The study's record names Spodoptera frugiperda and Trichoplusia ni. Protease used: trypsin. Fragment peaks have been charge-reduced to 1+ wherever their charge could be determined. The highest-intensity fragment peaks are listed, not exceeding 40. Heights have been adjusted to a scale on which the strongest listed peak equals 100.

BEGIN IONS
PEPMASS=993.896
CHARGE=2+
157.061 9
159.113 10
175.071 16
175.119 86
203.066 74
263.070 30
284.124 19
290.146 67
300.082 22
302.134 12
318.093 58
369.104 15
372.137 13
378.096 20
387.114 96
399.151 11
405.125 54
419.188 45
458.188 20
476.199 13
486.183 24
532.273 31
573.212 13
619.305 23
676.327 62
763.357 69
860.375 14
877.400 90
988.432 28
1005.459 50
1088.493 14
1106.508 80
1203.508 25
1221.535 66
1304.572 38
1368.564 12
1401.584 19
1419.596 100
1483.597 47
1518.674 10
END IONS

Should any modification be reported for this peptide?
Yes, this peptide carries oxidation on M7.

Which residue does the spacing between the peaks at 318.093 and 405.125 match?
Delta = 87.032; match: serine (S) (residue mass 87.032).

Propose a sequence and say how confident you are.
SDDSVDM(+15.99)DTQNSGSLEDR, 0.99

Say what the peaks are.
175.071	a2
175.119	y1
203.066	b2
263.070	DM(+15.99) internal
284.124	DSV-18 internal
290.146	y2
300.082	b3-18
302.134	DSV internal
318.093	b3
378.096	DM(+15.99)D internal
387.114	b4-18
405.125	b4
419.188	y3
486.183	b5-18
532.273	y4
619.305	y5
676.327	y6
763.357	y7
860.375	y8-17
877.400	y8
988.432	y9-17
1005.459	y9
1088.493	y10-18
1106.508	y10
1221.535	y11
1304.572	y12-64
1368.564	y12
1419.596	y13-64
1483.597	y13
1518.674	y14-64

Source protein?
SFRICE_004791 (SFRICE_004791, A0A2H1VHF0, Spodoptera frugiperda), residues 1861 to 1878 (not unique: other genes encoding it, 1).

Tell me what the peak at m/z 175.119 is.
The peak at m/z 175.119 is the ion y1, which here means the last residue (R), charge 1+.

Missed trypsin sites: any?
It has none.